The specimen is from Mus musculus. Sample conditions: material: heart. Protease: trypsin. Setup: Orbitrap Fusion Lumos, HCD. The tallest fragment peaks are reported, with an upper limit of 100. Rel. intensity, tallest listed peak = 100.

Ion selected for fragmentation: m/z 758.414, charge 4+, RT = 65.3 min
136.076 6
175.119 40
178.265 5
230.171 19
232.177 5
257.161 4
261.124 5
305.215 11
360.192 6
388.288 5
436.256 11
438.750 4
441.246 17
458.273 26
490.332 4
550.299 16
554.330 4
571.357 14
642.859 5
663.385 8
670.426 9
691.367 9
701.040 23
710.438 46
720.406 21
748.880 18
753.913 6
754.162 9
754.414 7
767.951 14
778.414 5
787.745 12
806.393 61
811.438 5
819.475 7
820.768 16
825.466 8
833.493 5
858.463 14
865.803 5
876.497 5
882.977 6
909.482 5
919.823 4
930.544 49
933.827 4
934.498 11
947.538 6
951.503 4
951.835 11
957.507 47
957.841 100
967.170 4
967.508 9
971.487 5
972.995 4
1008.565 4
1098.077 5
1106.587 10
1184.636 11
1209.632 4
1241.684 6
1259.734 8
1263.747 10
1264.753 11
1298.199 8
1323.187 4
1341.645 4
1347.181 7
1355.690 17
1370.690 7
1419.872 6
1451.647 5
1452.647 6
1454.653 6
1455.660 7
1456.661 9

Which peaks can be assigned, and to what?
mz,ion
136.076,imm(Y)
175.119,y1
257.161,y2-NH3
261.124,PY internal
305.215,cleaved tag
360.192,PYV internal
436.256,b1
441.246,y4-NH3
458.273,y4
490.332,GK[TMTpro] internal
550.299,b2
554.330,y5-NH3
571.357,y5
663.385,b3
670.426,y6
691.367,b10^2+
701.040,b14^3+
710.438,y10^2+
720.406,b4
748.880,b11^2+
753.913,parent-H2O^4+
754.162,parent-NH3^4+
754.414,parent-NH3^4+ iso1
767.951,y11^2+
787.745,b16^3+
806.393,b12^2+
819.475,b5
820.768,b17^3+
825.466,y12^2+
833.493,y7
858.463,b18^3+
865.803,y21^3+
876.497,b6
882.977,y13^2+
919.823,b20^3+
930.544,y8
947.538,b7
1098.077,y17-NH3^2+
1106.587,y17^2+
1184.636,y19^2+
1298.199,y21^2+
1419.872,y10

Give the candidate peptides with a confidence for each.
1. [TMTpro]-MNLGVGAYRDDN[Deamidated]GK[TMTpro]PYVLPSVR (0.99)